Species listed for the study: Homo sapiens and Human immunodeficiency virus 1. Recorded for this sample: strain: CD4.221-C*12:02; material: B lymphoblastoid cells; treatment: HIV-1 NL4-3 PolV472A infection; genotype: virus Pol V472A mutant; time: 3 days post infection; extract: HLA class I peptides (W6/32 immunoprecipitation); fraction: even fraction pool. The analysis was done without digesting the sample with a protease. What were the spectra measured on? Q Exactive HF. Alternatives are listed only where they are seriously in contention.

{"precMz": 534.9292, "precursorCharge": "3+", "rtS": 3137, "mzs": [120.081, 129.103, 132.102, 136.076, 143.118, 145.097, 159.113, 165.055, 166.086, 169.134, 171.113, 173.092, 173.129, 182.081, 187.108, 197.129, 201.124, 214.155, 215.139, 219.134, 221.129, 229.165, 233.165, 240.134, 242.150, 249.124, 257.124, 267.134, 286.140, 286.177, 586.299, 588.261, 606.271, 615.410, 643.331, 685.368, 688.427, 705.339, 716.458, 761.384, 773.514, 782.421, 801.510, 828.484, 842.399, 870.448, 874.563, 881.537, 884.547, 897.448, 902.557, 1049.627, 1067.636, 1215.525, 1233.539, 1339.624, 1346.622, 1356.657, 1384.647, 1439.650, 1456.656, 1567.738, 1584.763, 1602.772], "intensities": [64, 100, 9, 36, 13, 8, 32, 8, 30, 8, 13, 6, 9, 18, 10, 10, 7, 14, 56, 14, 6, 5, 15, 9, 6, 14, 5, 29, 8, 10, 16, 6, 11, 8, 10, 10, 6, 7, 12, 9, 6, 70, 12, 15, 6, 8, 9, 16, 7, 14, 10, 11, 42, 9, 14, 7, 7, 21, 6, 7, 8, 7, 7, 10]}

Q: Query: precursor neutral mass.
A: Using (m/z − 1.00728) × 3, the mass is 1601.766 Da.

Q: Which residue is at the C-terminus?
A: Leucine or isoleucine, symbol L/I.

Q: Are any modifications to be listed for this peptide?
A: No, there is none to report.

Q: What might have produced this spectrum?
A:
- KQIFEDHVFCHSL (prob. 0.99)

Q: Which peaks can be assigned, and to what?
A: 120.081 [b2-H2O++] | 132.102 [y1] | 201.124 [y2-H2O] | 219.134 [y2] | 229.165 [a2] | 240.134 [b2-NH3] | 588.261 [y5-H2O] | 606.271 [y5] | 705.339 [y6] | 761.384 [b6] | 842.399 [y7] | 1215.525 [y10-H2O] | 1233.539 [y10] | 1346.622 [y11] | 1356.657 [a11] | 1384.647 [b11] | 1602.772 [prec]